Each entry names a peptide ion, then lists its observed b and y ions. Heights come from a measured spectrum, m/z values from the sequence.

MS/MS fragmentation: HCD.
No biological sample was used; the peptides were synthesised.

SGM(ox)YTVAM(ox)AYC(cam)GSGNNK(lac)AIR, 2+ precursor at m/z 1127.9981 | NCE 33
175.12 96 y1
288.20 25 y2
292.10 90 b3
359.24 42 y3
556.21 22 b5
559.36 33 y4
787.44 21 y6
844.46 47 y7
931.50 27 y8
988.52 100 y9

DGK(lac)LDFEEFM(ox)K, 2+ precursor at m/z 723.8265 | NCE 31
147.11 28 y1
173.06 8 b2
294.15 23 y2
350.15 4 y5++
373.17 100 b3
441.22 15 y3
486.26 7 b4
570.26 7 y4
577.26 4 b9++
699.30 12 y5
748.35 1 b6
846.37 11 y6
877.39 2 b7
961.40 26 y7
1074.48 30 y8

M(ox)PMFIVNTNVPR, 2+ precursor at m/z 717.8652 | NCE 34
175.12 13 y1
272.17 47 y2
371.24 8 y3
485.28 7 y4
586.33 12 y5
700.37 42 y6
799.44 100 y7
912.53 84 y8
1059.59 28 y9

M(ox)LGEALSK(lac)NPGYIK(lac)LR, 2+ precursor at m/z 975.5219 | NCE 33
175.12 85 y1
261.13 30 b2
288.20 20 y2
318.15 18 b3
447.19 9 b4
488.32 19 y3
518.23 20 b5
918.54 100 y7
1032.58 58 y8
1232.70 78 y9
1319.73 70 y10
1432.82 33 y11
1503.85 21 y12
1689.92 33 y14

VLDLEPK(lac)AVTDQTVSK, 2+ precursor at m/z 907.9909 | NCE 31
147.11 13 y1
213.16 18 b2
234.14 17 y2
328.19 88 b3
333.21 8 y3
434.26 6 y4
441.27 13 b4
562.32 25 y5
570.31 11 b5
574.81 2 y10++
623.34 88 y11++
667.37 2 b6
677.35 6 y6
687.86 3 y12++
691.36 1 b12++
741.89 1 b13++
744.40 3 y13++
778.39 16 y7
791.42 1 b14++
877.46 19 y8
938.52 1 b8
948.50 28 y9
1037.59 1 b9
1148.62 5 y10
1245.67 100 y11
1374.71 15 y12
1487.80 1 y13
1602.82 5 y14

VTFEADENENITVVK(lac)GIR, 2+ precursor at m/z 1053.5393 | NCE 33
175.12 31 y1
201.12 17 b2
288.20 9 y2
345.22 44 y3
348.19 6 b3
477.23 11 b4
545.34 57 y4
548.27 5 b5
644.41 64 y5
663.30 5 b6
743.48 31 y6
792.34 4 b7
844.53 100 y7
957.61 37 y8
1071.65 63 y9
1200.69 45 y10
1314.74 69 y11
1443.78 42 y12
1558.81 57 y13
1629.84 49 y14
1758.89 8 y15

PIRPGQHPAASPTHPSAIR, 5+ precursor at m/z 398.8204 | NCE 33
175.12 25 y1
262.82 3 b7+++
272.17 30 y5++
288.20 3 y2
295.17 2 b8+++
318.85 3 b9+++
325.19 4 b6++
340.70 12 y6++
359.24 11 y3
367.25 7 b3
371.54 2 b11+++
393.72 29 b7++
402.22 5 y12+++
439.75 11 y8++
442.25 5 b8++
446.27 43 y4
477.77 13 b9++
483.26 7 b14+++
483.26 7 y9++
513.29 8 b10++
518.78 5 y10++
521.32 4 b5
543.32 100 y5
554.30 6 y11++
556.80 14 b11++
649.38 38 b6
680.38 10 y6
781.43 9 y7
786.44 18 b7
878.48 10 y8
1036.55 2 y10

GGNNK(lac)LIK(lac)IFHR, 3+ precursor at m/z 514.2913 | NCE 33
115.05 14 b2
156.59 3 y2++
175.12 48 y1
229.09 8 b3
230.13 4 y3++
272.13 2 b5++
286.67 4 y4++
312.18 34 y2
343.14 6 b4
385.21 3 b7++
386.73 39 y5++
443.27 33 y6++
459.25 85 y3
499.81 33 y7++
543.25 10 b5
572.33 84 y4
599.87 14 y8++
656.34 6 b6
656.89 8 y9++
769.42 4 b7
772.45 100 y5
885.53 46 y6
998.61 25 y7
1198.73 2 y8

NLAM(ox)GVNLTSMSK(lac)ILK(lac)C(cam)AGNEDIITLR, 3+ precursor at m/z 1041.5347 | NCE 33
175.12 34 y1
228.13 20 b2
288.20 17 y2
299.17 16 b3
389.25 64 y3
446.21 12 b4
502.33 40 y4
503.23 6 b5
602.30 29 b6
615.42 33 y5
716.34 10 b7
730.45 20 y6
829.42 16 b8
859.49 17 y7
930.47 11 b9
973.53 18 y8
1017.50 3 b10
1030.55 100 y9
1047.03 3 b18++
1101.59 69 y10
1148.54 9 b11
1235.58 16 b12
1435.69 7 b13
1548.78 7 b14

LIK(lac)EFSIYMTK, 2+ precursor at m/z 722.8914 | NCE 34
147.11 32 y1
227.18 22 b2
248.16 45 y2
379.20 49 y3
427.29 36 b3
542.26 76 y4
556.33 8 b4
609.81 12 y9++
655.35 20 y5
666.35 3 y10++
703.40 3 b5
742.38 47 y6
889.45 92 y7
1018.49 81 y8
1218.61 100 y9
1331.69 7 y10

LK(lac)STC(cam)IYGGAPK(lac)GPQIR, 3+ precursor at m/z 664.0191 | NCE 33
175.12 6 y1
201.12 1 b3++
257.16 1 y4++
288.20 3 y2
314.21 7 b2
385.73 1 y6++
401.24 3 b3
416.26 1 y3
434.26 57 y7++
469.77 3 y8++
498.25 2 b8++
502.29 1 b4
513.31 7 y4
526.76 4 b9++
570.34 29 y5
744.89 1 y13++
770.45 13 y6
787.90 1 b14++
851.93 1 b15++
867.50 100 y7
938.54 5 y8
995.56 8 y9
1052.58 23 y10
1123.55 1 b10
1215.65 9 y11

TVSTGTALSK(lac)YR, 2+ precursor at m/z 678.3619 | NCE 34
175.12 15 y1
201.12 38 b2
288.16 6 b3
338.18 8 y2
538.30 8 y3
625.33 30 y4
738.41 36 y5
809.45 31 y6
910.50 18 y7
967.52 42 y8
1068.57 30 y9
1155.60 100 y10

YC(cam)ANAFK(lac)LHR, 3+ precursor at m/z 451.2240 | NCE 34
156.59 3 y2++
175.12 100 y1
312.18 58 y2
313.19 4 y4++
386.73 8 y5++
422.25 11 y6++
425.26 70 y3
479.27 5 y7++
625.38 82 y4
772.45 66 y5
843.48 50 y6
957.53 37 y7
1028.56 5 y8